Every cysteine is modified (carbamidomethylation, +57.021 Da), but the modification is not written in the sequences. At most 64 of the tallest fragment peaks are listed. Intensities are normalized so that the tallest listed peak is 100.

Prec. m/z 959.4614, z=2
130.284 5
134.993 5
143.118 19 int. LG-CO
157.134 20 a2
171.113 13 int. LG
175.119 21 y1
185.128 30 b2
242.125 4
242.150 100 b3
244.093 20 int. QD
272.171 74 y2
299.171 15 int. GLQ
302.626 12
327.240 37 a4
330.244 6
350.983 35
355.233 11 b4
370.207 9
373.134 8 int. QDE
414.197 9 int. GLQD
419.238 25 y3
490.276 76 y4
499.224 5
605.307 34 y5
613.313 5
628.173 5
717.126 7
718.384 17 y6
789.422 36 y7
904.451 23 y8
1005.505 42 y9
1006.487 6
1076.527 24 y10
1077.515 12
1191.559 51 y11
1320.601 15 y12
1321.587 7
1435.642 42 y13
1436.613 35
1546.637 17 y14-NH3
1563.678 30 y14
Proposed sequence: ALGLQDEDATDALDAFPR
ID confidence: 99%
Other possibilities: -
Modifications: none; Formula: C82H128N22O31; Calculated monoisotopic mass: 1916.9116 Da; Mass error: -1.7 ppm; Matched intensity: 84%; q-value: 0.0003; Protein: Fungal lipase-type domain-containing protein (LOC100843563, I1HLP5); Position in protein: 292-309; Species: Brachypodium distachyon; Precursor neutral mass: 1916.908 Da

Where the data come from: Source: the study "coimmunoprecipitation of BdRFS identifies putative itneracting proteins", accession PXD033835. Sample source (organism): Brachypodium distachyon. Sample conditions: material: leaf; health: healthy; extract: co-immunoprecipitation eluate, in-gel trypsin digest. The proteins had been digested by trypsin. Recorded on Q Exactive HF. Fragments with a clear isotope pattern were recalculated as singly charged ions.